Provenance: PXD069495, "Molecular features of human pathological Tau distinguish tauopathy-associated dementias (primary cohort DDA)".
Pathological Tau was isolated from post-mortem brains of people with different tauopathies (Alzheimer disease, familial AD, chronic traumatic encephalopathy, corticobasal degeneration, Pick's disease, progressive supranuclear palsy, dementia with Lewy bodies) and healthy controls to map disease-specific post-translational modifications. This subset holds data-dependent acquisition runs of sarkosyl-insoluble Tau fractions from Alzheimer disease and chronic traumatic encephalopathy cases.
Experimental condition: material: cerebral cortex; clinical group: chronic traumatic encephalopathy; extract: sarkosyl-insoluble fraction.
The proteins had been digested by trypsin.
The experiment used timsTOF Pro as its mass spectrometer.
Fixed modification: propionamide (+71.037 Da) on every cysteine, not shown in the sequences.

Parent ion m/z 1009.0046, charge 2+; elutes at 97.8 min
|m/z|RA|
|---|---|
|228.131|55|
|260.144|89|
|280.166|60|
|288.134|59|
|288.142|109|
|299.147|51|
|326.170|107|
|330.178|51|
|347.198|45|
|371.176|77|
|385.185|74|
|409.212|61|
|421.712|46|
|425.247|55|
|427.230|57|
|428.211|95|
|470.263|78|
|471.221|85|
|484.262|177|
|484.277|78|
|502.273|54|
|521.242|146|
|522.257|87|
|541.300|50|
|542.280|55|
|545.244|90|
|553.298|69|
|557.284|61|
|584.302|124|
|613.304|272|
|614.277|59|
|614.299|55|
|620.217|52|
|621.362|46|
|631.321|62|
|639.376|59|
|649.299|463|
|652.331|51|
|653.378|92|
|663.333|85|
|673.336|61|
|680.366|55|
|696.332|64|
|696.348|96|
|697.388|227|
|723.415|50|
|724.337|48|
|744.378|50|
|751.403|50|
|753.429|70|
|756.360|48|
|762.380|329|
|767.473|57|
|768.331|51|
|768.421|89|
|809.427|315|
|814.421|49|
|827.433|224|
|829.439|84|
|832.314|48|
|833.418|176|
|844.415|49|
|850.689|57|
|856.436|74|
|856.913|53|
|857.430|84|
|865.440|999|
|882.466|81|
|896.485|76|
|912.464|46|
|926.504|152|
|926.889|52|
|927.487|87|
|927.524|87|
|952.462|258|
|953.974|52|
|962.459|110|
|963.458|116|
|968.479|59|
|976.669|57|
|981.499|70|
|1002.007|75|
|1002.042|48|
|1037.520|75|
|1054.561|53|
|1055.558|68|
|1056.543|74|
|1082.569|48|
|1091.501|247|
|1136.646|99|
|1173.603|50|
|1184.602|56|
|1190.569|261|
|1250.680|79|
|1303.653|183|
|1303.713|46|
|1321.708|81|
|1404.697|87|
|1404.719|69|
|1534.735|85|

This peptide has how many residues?
It has 17 residues.

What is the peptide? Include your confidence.
ICPVETLVEEAIQCAEK - very strong, 99%

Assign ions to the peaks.
y3 +AEK = 347.198; y4 +C = 521.242; y5 +Q = 649.299; y6 +I = 762.380; y7 +A = 833.418; y8 +E = 962.459; y9 +E = 1091.501; y10 +V = 1190.569; y11 +L = 1303.653; y11 2+ = 652.331; y12 +T = 1404.697; y15 2+ +PVE = 865.440; y16 2+ +C = 952.462; b2 +IC = 288.142; b3 +P = 385.185; b4 +V = 484.262; b5 +E = 613.304; b7 +TL = 827.433; b8 +V = 926.504; b9 +E = 1055.558; b10 +E = 1184.602; y6-H2O = 744.378; y15-H2O 2+ = 856.436; y15-NH3 2+ = 856.913; b6-H2O = 696.332; b7-H2O = 809.427; b9-H2O = 1037.520; a2 = 260.144; int PVE = 326.170; int CPV = 371.176; int PVETLV = 639.376; y8 iso1 = 963.458
Apparently also in the isolation window: VQENLLANGVDLVTYITR/2 at m/z 1009.55, with b4 = 471.221; b5 = 584.302; b6 = 697.388; b7 = 768.421; b8 = 882.466; y11 = 1250.680; y12 = 1321.708